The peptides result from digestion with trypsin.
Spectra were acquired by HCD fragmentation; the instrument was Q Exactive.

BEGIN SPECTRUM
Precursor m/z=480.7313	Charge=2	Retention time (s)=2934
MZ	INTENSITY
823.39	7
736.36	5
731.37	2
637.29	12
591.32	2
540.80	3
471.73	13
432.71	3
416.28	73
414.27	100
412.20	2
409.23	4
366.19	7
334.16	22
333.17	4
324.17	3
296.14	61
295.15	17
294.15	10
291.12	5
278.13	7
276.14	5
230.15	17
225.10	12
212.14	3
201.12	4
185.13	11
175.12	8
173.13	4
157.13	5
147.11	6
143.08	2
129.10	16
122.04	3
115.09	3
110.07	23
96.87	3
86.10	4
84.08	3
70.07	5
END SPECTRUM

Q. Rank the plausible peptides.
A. HSVPYSDR [fairly confident]

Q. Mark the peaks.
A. y1+ = 175.12, y5+ = 637.29, y6+ = 736.36, y7+ = 823.39, y7++ = 412.20, b2+ = 225.10, b3+ = 324.17, parent-H2O++ = 471.73, immonium P = 70.07, immonium H = 110.07

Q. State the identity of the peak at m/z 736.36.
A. m/z 736.36 is due to y6+, that is, the last 6 residues (VPYSDR), charge 1+.